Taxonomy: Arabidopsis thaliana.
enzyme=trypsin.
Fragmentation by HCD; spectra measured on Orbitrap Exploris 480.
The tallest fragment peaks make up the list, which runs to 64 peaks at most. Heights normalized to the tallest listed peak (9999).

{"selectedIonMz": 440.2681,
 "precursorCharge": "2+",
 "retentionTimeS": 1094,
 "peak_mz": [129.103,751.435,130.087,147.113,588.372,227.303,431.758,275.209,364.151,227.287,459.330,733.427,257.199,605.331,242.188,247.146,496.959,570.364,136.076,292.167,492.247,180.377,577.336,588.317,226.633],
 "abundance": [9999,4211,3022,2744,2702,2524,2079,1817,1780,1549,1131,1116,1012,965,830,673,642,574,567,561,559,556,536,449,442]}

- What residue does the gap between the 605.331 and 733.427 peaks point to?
  For a gap of 128.096, the match is lysine (K), with residue mass 128.095.

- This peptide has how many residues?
  Number of residues: 7.

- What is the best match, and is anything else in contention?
  * KYEALKK (99%)

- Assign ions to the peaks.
  129.103 -> y1-H2O+ | 751.435 -> y6+ | 130.087 -> y1-NH3+ | 147.113 -> y1+ | 588.372 -> y5+ | 431.758 -> parent-NH3++ | 275.209 -> y2+ | 364.151 -> int. YEA | 459.330 -> y4+ | 733.427 -> b6+ | 257.199 -> y2-H2O+ | 605.331 -> b5+ | 242.188 -> int. LK | 570.364 -> y5-H2O+ | 136.076 -> immonium Y | 292.167 -> b2+ | 492.247 -> b4+ | 577.336 -> a5+

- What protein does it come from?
  At1g80930/F23A5_23 (At1g80930, Q9SAG7), residues 595 to 601 (shared; other genes: 2).

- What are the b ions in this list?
  b2, b4, b5 and b6.

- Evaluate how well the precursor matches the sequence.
  From the calculated m/z, 440.2686, an error of -1.0 ppm follows.